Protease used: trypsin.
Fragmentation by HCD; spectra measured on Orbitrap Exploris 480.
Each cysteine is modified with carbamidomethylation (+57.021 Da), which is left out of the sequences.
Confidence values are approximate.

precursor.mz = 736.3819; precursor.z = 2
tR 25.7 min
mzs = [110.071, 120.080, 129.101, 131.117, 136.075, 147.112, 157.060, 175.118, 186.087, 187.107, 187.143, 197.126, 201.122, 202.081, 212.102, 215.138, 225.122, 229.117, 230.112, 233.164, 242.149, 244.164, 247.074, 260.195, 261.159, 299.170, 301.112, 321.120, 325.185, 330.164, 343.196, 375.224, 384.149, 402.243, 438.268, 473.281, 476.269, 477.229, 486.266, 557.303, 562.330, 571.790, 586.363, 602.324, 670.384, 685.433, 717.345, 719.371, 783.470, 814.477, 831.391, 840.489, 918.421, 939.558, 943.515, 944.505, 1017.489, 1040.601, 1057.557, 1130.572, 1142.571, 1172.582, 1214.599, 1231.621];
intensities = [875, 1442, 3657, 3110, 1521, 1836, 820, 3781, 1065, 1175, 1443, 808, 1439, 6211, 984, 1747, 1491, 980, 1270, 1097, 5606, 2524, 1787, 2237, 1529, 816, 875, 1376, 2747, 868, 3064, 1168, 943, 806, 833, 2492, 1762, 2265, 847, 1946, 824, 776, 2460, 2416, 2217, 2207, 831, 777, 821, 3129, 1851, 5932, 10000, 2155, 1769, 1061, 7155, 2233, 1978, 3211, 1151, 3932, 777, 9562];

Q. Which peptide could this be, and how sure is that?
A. MDGQTVGIIANQPK (confident, 99%)

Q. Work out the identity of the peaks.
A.
y1-H2O 129.10
y1 147.11
y2 244.16
b2 247.07
y4 486.27
y5 557.30
y6 670.38
y7 783.47
y8 840.49
y9 939.56
y10 1040.60